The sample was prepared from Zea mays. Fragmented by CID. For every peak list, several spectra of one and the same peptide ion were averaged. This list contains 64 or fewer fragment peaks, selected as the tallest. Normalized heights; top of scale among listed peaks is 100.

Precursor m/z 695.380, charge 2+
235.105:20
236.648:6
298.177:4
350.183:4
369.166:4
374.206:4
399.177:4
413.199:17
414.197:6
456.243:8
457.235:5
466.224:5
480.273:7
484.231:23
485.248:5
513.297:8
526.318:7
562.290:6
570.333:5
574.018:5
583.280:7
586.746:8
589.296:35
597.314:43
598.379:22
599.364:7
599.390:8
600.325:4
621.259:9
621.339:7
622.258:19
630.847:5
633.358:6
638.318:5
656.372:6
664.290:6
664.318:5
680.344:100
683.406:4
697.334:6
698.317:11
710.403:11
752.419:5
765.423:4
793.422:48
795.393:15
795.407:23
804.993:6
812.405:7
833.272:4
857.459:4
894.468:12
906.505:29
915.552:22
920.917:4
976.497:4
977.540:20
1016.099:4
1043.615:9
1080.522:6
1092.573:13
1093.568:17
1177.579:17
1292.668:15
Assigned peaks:
* 583.280 = y5
* 680.344 = y6
* 793.422 = y7
* 906.505 = y8
* 977.540 = y9
* 1092.573 = y10
* 1292.668 = y12
* 298.177 = b3
* 413.199 = b4
* 484.231 = b5
* 597.314 = b6
* 710.403 = b7
* 638.318 = y12-NH3++
* 466.224 = b5-H2O
* 456.243 = a5
* 414.197 = b4 isotope
* 1093.568 = y10 isotope
Leading candidate: PSLDAILPGFGFR
Match probability: 99%
Elemental formula: C66H100N16O17; Calculated mass: 1388.7452 Da; Residues the ladder does not order: S2-L3, G9-R13